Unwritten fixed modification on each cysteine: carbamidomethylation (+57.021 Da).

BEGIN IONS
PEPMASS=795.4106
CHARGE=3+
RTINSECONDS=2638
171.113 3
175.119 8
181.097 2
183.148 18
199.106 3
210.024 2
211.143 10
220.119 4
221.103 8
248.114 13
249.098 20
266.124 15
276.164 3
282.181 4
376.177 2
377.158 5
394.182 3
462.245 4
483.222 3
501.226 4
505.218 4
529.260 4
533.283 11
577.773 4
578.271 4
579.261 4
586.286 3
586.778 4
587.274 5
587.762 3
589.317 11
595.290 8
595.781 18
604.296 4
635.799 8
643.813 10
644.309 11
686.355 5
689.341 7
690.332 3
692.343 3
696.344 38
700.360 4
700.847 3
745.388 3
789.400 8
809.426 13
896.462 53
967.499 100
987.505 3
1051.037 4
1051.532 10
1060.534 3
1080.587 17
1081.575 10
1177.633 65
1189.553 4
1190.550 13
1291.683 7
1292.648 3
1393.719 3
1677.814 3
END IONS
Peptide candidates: {"QHQQGKPTSTNPIASIYAWTR": 0.99}
Molecular formula: C105H162N32O32 | Mass error: +2.8 ppm | Share of listed intensity explained: 86% | Backbone bonds with an ion: 14 of 20 | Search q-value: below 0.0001 | Protein match: Isocitrate dehydrogenase [NADP] (RAM_04255, A0A9R0U699) | Species: Amycolatopsis mediterranei | Neutral mass: 2383.210 Da | Order not fixed by the main ion series: Q1-H2, Q4-G5, K6-T10
Matched peaks: 175.119 (y1), 276.164 (y2), 462.245 (y3), 533.283 (y4), 696.344 (y5), 809.426 (y6), 896.462 (y7), 967.499 (y8), 1080.587 (y9), 1177.633 (y10), 589.317 (y10^2), 1291.683 (y11), 266.124 (b2), 394.182 (b3), 579.261 (b5), 604.296 (b11^2), 987.505 (y18-NH3^2), 1051.037 (y19-H2O^2), 1051.532 (y19-NH3^2), 248.114 (b2-H2O), 249.098 (b2-NH3), 376.177 (b3-H2O), 377.158 (b3-NH3), 505.218 (b4-NH3), 689.341 (b6-H2O), 690.332 (b6-NH3), 1190.550 (b11-NH3), 595.290 (b11-H2O^2), 595.781 (b11-NH3^2), 643.813 (b12-H2O^2), 644.309 (b12-NH3^2), 700.360 (b13-H2O^2), 700.847 (b13-NH3^2), 789.400 (prec-H2O^3), 171.113 (internal PT-CO), 181.097 (internal PT-H2O), 183.148 (internal PI-CO), 199.106 (internal PT), 211.143 (internal PI), 282.181 (internal PIA), 501.226 (internal PTSTN)

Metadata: This sample is of Amycolatopsis mediterranei S699 origin. Experimental condition: material: cells. Digestion was done with trypsin. Mass spectrometer used: Q Exactive.